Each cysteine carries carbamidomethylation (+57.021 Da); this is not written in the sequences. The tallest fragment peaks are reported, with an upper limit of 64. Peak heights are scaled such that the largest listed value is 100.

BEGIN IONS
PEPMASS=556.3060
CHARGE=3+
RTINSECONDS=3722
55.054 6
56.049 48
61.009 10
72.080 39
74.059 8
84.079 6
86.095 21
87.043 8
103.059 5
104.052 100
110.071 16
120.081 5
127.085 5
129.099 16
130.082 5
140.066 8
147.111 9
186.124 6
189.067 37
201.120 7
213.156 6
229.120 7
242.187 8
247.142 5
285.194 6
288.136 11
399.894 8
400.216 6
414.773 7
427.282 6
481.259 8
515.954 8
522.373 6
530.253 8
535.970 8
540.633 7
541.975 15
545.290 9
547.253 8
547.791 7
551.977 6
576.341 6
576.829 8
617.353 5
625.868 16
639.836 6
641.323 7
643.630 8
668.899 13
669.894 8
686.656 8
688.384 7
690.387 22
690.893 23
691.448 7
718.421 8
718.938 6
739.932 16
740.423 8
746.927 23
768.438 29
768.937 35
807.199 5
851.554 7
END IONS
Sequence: MGVEVYHHLK(carb)AVIK
Est. probability: 75%
Alternatives: none
Ions assigned: {"M immonium": 104.05, "V immonium": 72.08, "b_2+": 189.07, "y_13++ isotope": 768.94, "y_13++": 768.44, "y_11++ isotope": 690.89, "y_11++": 690.39, "L/I immonium": 86.10, "H immonium": 110.07, "y_12++": 739.93, "y_10++": 625.87, "b_3+": 288.14, "y_1+": 147.11, "y_2-H2O+": 242.19, "y_1++": 74.06, "y_7+": 851.55, "K-NH3 immonium": 84.08, "y_9++": 576.34, "y_10-NH3++": 617.35}

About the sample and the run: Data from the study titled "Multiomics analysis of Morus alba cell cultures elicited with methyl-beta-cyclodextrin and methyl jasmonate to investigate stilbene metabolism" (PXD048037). Sample: Morus alba. Sample details: material: suspension culture cells; extract: total protein, phenol extraction, tryptic digest. The sample was digested using trypsin. Precursors were fragmented using CID; instrument: 6550 iFunnel Q-TOF LC/MS.